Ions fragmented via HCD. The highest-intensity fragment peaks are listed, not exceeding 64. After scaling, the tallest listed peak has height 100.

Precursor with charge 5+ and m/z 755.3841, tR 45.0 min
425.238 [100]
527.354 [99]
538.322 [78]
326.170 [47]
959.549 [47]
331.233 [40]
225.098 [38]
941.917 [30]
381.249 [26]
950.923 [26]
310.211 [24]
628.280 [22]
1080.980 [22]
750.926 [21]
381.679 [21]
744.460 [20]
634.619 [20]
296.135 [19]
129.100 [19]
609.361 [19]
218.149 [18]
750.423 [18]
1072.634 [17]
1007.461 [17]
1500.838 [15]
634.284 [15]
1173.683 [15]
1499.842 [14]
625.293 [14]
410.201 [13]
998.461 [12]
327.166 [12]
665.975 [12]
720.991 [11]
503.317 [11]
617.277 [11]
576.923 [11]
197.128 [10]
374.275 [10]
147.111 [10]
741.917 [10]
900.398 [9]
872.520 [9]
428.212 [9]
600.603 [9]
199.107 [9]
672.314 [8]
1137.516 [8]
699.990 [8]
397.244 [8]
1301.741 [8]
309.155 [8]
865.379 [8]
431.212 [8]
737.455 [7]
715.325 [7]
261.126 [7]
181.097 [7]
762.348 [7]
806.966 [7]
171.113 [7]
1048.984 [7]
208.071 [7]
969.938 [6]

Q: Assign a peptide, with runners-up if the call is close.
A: SHAISEHVEDAGVHSGDATLM[Oxidation]LPTQTISQGAIEKVK (confident)

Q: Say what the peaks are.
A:
ion	m/z
y1+	147.111
y3+	374.275
y4+	503.317
y7+	744.460
y8+	872.520
y9+	959.549
y10+	1072.634
y11+	1173.683
y12+	1301.741
y14+	1499.842
y14++	750.423
y15++	806.966
b2+	225.098
b3+	296.135
b6+	625.293
b7+	762.348
b7++	381.679
b8++	431.212
b12++	617.277
b17+++	576.923
b18++	900.398
b18+++	600.603
b19++	950.923
b19+++	634.284
b20++	1007.461
b21++	1080.980
b21+++	720.991
b22++	1137.516
y1-H2O+	129.100
y14-NH3++	741.917
b19-H2O++	941.917
b20-H2O++	998.461
PT-CO internal	171.113
PT-H2O internal	181.097
PT internal	199.107
LM[Oxidation] internal	261.126
PTQ-H2O internal	309.155
PTQ internal	327.166
PTQT internal	428.212
b19+++ 13C	634.619
y14++ 13C	750.926
y14+ 13C	1500.838